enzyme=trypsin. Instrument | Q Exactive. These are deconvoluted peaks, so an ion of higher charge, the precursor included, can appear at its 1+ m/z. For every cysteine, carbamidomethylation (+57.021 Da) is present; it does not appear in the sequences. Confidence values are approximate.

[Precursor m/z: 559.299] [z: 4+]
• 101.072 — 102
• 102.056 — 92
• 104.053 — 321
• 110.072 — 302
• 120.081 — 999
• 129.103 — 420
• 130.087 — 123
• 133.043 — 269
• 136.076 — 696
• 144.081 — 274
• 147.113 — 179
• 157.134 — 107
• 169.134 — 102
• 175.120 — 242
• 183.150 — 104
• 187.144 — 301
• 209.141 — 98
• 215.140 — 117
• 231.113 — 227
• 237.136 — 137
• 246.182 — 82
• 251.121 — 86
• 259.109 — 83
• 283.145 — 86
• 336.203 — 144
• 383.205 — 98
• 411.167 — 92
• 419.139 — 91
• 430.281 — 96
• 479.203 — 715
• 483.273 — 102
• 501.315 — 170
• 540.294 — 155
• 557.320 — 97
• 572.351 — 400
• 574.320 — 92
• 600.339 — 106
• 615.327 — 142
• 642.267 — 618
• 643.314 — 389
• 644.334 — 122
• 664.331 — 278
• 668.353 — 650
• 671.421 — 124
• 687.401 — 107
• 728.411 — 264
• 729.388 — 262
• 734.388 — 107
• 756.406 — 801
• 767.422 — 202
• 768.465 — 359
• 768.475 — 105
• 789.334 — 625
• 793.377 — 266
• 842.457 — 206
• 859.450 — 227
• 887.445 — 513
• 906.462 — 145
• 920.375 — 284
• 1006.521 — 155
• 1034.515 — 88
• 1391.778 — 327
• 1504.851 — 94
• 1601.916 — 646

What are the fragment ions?
  175.120 y(1)
  430.281 y(4)
  501.315 y(5)
  572.351 y(6)
  671.421 y(7)
  768.475 y(8)
  1391.778 y(13)
  1504.851 y(14)
  1601.916 y(15)
  259.109 b(2)
  419.139 b(3)
  231.113 a(2)
  101.072 immonium Q
  110.072 immonium H
  120.081 immonium F
  133.043 immonium C(cam)

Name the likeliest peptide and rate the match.
[Gln->pyro-Glu]-QFCTLPLHDKDKPVAAAAIR (99%)